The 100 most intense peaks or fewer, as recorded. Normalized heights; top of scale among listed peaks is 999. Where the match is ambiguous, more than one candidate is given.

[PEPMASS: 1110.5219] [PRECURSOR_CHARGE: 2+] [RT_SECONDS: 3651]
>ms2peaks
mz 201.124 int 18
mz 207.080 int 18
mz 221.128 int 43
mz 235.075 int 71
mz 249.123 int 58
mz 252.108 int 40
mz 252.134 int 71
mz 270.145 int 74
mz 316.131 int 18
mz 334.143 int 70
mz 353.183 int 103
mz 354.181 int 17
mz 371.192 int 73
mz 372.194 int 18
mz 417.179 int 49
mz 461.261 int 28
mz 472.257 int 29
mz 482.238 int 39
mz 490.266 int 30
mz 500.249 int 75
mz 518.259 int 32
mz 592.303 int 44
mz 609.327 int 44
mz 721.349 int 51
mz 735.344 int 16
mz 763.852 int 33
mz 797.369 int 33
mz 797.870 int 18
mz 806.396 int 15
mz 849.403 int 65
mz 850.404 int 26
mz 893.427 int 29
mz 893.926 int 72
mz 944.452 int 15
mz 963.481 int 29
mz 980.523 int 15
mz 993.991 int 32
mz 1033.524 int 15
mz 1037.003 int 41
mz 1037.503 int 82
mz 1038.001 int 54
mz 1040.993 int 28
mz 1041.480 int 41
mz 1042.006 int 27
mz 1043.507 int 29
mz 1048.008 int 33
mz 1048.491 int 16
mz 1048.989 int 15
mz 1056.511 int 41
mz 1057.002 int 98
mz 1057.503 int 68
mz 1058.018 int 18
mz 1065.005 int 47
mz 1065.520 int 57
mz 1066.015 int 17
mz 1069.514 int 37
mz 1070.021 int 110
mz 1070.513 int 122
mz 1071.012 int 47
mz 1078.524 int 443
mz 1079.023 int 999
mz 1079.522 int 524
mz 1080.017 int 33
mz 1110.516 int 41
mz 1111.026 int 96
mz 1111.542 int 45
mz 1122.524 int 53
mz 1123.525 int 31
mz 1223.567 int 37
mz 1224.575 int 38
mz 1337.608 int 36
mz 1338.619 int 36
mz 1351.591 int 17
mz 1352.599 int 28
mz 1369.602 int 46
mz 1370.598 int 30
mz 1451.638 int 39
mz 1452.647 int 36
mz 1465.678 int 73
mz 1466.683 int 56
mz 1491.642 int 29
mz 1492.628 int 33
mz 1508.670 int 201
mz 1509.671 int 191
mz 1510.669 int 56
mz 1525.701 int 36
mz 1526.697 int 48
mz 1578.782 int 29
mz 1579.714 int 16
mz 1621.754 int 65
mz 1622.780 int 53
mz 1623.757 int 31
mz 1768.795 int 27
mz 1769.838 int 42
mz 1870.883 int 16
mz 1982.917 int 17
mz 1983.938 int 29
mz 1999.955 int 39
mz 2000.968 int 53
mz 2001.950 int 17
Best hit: M[Oxidation]SVTFIGNNTC[Carbamidomethyl]IQEMFRR
Reliability: 90%
Modifications: oxidation on M1 and carbamidomethylation on C11
Chemical formula: C93H150N28O29S3
Calculated mass: 2219.0286 Da
Error: +0.3 ppm
Bonds covered: 6 of 17
Matched peaks:
207.080 a2
235.075 b2
270.145 b3-CH4SO
316.131 b3-H2O
334.143 b3
371.192 b4-CH4SO
372.194 b4-CH4SO M+1
417.179 b4-H2O
461.261 y3-NH3
518.259 b5-CH4SO
592.303 y4-NH3
609.327 y4
721.349 y5-NH3
849.403 y6-NH3
850.404 y6-NH3 M+1
893.427 y14++
1037.003 y17++
1037.503 y17++ M+1
1038.001 y17++ M+2
1078.524 precursor-CH4SO++
1079.023 precursor-CH4SO++ M+1
1079.522 precursor-CH4SO++ M+2
1080.017 precursor-CH4SO++ M+3
1110.516 precursor++
1111.026 precursor++ M+1
1122.524 y8-NH3
1123.525 y8-NH3 M+1
1223.567 y9-NH3
1224.575 y9-NH3 M+1
1451.638 y11-NH3
1452.647 y11-NH3 M+1
1508.670 y12-NH3
1509.671 y12-NH3 M+1
1510.669 y12-NH3 M+2
1525.701 y12
1526.697 y12 M+1
1621.754 y13-NH3

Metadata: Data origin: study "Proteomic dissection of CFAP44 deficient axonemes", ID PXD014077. The sample material stems from Leishmania mexicana MHOM/GT/2001/U1103. Recorded for this sample: strain: MHOM/GT/2001/U1103 Cas9 T7; material: flagellar skeletons (axonemes) of promastigotes; genotype: parental (Cas9 T7); extract: detergent- and salt-insoluble flagellar skeleton fraction. Enzymatic digestion was performed using trypsin. The fragmentation method was HCD, and the measurements were made on Q Exactive.